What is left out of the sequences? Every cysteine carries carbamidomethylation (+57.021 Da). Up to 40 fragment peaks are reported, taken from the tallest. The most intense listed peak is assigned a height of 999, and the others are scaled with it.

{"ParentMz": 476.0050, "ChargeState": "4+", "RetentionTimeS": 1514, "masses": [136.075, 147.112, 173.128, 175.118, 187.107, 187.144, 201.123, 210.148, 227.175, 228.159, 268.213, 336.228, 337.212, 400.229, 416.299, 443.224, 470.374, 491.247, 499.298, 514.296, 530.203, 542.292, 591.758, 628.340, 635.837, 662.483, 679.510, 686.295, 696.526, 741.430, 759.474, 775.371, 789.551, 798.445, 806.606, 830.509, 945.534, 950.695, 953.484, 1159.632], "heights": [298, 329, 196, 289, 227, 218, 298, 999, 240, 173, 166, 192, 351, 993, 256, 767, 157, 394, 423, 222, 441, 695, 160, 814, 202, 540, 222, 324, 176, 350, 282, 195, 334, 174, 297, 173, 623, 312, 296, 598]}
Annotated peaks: 147.112: y1; 759.474: y7; 830.509: y8; 945.534: y9; 1159.632: y11; 443.224: b4; 542.292: b5; 514.296: y10-NH3 2+; 635.837: y12-H2O 2+
Best match: KAQDVAEDVDAGAKDIKK
Assignment confidence: 90%
Elemental formula: C80H137N23O30
Theoretical neutral mass: 1899.9902 Da
Mass error: +0.4 ppm
Matched intensity: 27%
Stretches of unproven order: K1-D4, A6-E7, D8-V9, G12-K17
Apparently also in the isolation window: AHSSM[Oxidation]VGLEVPQR (3+, m/z 476.24): 175.118: y1; 400.229: y3; 499.298: y4; 530.203: b5; 628.340: y5; 686.295: b7; 741.430: y6; 798.445: y7

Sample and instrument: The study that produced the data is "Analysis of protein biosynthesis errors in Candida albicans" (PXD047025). This one is from Candida albicans. Experimental condition: strain: T0; genotype: wild type; material: cells; medium: YPD; time: exponential phase (OD 1.0-1.5). Cleaved with trypsin. Instrument of acquisition: Q Exactive.